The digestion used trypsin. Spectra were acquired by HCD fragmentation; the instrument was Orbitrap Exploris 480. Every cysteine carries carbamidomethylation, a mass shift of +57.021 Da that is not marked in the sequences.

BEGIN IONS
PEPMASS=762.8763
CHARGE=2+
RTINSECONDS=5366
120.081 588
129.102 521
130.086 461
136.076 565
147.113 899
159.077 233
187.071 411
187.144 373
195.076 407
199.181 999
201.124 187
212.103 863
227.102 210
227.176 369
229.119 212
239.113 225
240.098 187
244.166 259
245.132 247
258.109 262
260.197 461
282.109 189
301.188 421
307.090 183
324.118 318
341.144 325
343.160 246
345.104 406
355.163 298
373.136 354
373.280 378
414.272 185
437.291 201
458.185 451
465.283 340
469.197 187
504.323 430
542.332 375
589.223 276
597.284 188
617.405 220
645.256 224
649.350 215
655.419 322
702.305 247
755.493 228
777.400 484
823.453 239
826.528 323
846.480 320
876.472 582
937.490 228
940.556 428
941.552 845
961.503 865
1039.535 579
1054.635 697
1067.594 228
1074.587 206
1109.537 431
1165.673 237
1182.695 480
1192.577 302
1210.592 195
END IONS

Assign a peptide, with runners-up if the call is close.
DAADLYVQAANAFR
ID confidence: very high

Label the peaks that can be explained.
y7 777.40, y8 876.47, y9 1039.54, b2 187.07, b3 258.11, b4 373.14, b3-H2O 240.10, a2 159.08, imm F 120.08, imm Y 136.08
Likely co-fragmented peptide: IITHPNFNGNTLDNDIMLIK/3 at m/z 761.73, with y1 147.11, b2 227.18, y2 260.20, y3 373.28, b4 465.28, y4 504.32, y5 617.41, b7 823.45, y7 846.48, b8 937.49, y8 961.50, y9 1074.59